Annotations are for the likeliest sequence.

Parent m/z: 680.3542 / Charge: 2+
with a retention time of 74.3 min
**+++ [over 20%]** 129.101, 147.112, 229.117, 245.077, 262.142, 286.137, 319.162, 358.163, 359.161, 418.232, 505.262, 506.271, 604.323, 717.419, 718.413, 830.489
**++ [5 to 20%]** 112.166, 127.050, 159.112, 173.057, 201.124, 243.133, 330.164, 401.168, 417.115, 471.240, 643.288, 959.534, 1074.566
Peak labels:
mz,ion
129.101,y_1-H2O
147.112,y_1
173.057,b_2
201.124,int DL-CO
229.117,int DL
243.133,int EI
245.077,int DE
262.142,y_2
286.137,b_3
319.162,y_3
358.163,int LDE
401.168,b_4
418.232,y_4
505.262,y_5
604.323,y_6
643.288,b_6
717.419,y_7
830.489,y_8
959.534,y_9
1074.566,y_10
Hits:
1. GDLDEILVSVGDK (confidence 99%)
Calculated mass: 1358.6929 Da
Mass error: +0.7 ppm
Explained intensity: 82%
Backbone bonds with an ion: 11 of 12
Protein's organism: Streptococcus pneumoniae

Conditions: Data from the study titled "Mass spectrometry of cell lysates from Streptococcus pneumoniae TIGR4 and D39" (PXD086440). Organisms in this study: Streptococcus pneumoniae TIGR4 and Streptococcus pneumoniae D39. Filtered lysates separated on Superdex 75 SEC; fractions 4-5 concentrated (10 kDa cutoff), run on 12% SDS-PAGE, Coomassie-stained bands excised and trypsin-digested; LC-MS/MS on Q Exactive HF. enzyme=trypsin. Data were collected on Q Exactive HF.